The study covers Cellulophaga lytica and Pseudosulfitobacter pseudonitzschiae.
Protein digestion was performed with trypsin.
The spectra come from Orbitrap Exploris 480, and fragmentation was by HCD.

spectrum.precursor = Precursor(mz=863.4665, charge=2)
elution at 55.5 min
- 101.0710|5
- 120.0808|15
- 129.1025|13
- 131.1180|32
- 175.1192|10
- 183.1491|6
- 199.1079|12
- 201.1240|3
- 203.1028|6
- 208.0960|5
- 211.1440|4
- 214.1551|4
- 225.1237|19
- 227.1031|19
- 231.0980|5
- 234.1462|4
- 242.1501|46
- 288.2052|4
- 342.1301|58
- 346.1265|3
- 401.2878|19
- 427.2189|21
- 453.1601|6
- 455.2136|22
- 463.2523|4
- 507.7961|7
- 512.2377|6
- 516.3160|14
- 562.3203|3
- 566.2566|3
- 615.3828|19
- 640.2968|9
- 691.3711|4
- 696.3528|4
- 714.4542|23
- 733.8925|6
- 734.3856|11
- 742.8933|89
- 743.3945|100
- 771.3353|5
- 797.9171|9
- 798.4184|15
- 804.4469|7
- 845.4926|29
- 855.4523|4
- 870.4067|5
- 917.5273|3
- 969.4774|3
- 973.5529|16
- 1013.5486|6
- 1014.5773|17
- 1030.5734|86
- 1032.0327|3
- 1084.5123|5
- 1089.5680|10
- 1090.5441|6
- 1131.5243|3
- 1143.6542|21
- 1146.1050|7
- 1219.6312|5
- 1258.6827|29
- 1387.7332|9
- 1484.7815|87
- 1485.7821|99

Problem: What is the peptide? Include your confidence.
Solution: IQPEDIGQMVVDLIR (firm, 99%)

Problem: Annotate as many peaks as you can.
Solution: 743.39 y13²⁺ 13C, 1485.78 y13 13C, 742.89 y13²⁺, 1484.78 y13, 1030.57 y9, 342.13 int. PED, 242.15 b2, 1258.68 y11, 845.49 y7, 714.45 y6, 455.21 int. PEDI, 1143.65 y10, 615.38 y5, 225.12 b2-NH3, 227.10 int. PE, 401.29 y3, 973.55 y8, 798.42 y14-H2O²⁺ 13C, 516.32 y4, 199.11 int. PE-CO, 734.39 y13-NH3²⁺, 175.12 y1, 640.30 int. PEDIGQ, 1387.73 y12, 797.92 y14-H2O²⁺, 512.24 int. PEDIG, 1013.55 y9-NH3, 733.89 y13-H2O²⁺, 101.07 Q immonium, 288.21 y2, 696.35 b6, 214.16 a2

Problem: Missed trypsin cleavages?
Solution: None present.

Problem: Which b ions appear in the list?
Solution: b2 and b6.